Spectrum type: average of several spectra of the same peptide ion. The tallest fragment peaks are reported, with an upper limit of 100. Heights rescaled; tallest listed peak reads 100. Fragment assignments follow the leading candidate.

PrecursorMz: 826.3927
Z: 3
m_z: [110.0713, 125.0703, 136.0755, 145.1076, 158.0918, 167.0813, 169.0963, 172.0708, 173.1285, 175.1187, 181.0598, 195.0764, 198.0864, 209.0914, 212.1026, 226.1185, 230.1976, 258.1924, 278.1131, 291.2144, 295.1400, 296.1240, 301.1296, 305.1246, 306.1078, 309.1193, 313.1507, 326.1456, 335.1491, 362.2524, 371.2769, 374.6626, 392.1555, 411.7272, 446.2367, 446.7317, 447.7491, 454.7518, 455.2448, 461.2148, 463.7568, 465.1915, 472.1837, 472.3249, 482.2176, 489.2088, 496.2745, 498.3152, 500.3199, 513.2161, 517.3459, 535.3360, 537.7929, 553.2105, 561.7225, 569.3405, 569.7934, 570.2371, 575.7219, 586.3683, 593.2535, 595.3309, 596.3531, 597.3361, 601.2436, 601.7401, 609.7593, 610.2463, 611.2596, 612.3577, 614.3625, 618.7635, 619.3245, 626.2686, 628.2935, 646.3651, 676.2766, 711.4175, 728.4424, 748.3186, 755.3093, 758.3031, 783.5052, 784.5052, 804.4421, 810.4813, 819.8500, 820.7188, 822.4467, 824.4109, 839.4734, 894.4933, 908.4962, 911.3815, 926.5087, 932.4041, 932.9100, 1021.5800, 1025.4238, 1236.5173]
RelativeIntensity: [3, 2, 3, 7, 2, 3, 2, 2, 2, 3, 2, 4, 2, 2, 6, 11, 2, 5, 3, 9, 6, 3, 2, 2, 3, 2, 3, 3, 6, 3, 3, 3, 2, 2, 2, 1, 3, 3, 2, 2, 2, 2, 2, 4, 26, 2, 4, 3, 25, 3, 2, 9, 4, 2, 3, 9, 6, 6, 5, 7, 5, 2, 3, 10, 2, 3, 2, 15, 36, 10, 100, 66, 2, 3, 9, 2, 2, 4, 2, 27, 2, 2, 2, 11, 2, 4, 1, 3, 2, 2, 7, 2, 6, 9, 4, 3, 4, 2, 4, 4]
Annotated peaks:
mz,ion
175.1187,y1
335.1491,y2
482.2176,y3
611.2596,y4
748.3186,y5
374.6626,y5^2
911.3815,y6
1025.4238,y7
513.2161,y7^2
570.2371,y8^2
1236.5173,y9
618.7635,y9^2
676.2766,y10^2
819.8500,y13^2
932.4041,y15^2
258.1924,b1
371.2769,b2
500.3199,b3
614.3625,b4
711.4175,b5
839.4734,b6
926.5087,b7
158.0918,y1-NH3
465.1915,y3-NH3
593.2535,y4-H2O
561.7225,y8-NH3^2
609.7593,y9-H2O^2
610.2463,y9-NH3^2
596.3531,b4-H2O
597.3361,b4-NH3
822.4467,b6-NH3
908.4962,b7-H2O
1021.5800,b8-H2O
230.1976,a1
472.3249,a3
586.3683,a4
820.7188,parent-NH3^3
212.1026,internal NP
226.1185,internal PQ
278.1131,internal NY
295.1400,internal PQS-H2O
301.1296,internal YH
313.1507,internal PQS
326.1456,internal PNN
392.1555,internal NNY
489.2088,internal PNNY
626.2686,internal PNNYH
628.2935,internal PQSLSD
755.3093,internal PNNYHE
110.0713,H immonium
136.0755,Y immonium
145.1076,cleaved tag
932.9100,y15^2 M+1
Candidate sequences:
- [+144.1021]-ILENPQSLSDPNNYHEFC[+57.0215]R: confident, 99%
Molecular formula: C104[13C]3H161N30[15N]O35S; Matched intensity: 76%; Order not fixed by the main ion series: L8-S9

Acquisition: The sample derives from Plasmodium falciparum. Fragmented by HCD.